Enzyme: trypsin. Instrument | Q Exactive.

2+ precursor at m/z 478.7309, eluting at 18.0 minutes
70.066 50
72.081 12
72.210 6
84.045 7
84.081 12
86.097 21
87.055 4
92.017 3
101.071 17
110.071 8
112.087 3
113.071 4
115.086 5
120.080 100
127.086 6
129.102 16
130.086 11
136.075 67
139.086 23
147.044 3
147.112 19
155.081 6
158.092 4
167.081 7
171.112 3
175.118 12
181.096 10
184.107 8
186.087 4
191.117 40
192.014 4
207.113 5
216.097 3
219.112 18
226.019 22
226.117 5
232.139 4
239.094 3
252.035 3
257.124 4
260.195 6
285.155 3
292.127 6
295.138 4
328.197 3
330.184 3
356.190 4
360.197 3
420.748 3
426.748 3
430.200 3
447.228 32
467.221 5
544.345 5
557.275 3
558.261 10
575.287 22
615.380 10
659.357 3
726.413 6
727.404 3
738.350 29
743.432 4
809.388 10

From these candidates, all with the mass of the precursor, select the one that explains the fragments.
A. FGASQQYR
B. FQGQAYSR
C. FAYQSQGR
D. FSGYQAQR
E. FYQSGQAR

Candidate C, FAYQSQGR. The b and y ion matches total 2 for A, 2 for B, 8 for C, 3 for D and 2 for E.

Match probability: 0.99
Fragment annotation: 120.080 -> immonium F, 136.075 -> immonium Y, 191.117 -> a2, 447.228 -> y4, 738.350 -> y6, 575.287 -> y5, 219.112 -> b2, 101.071 -> immonium Q, 175.118 -> y1, 558.261 -> y5-17, 809.388 -> y7, 84.045 -> immonium Q-17, 292.127 -> internal YQ, 232.139 -> y2, 158.092 -> y1-17, 186.087 -> internal QG, 557.275 -> y5-18, 216.097 -> internal QS, 112.087 -> immonium R-17, 360.197 -> y3, 430.200 -> y4-17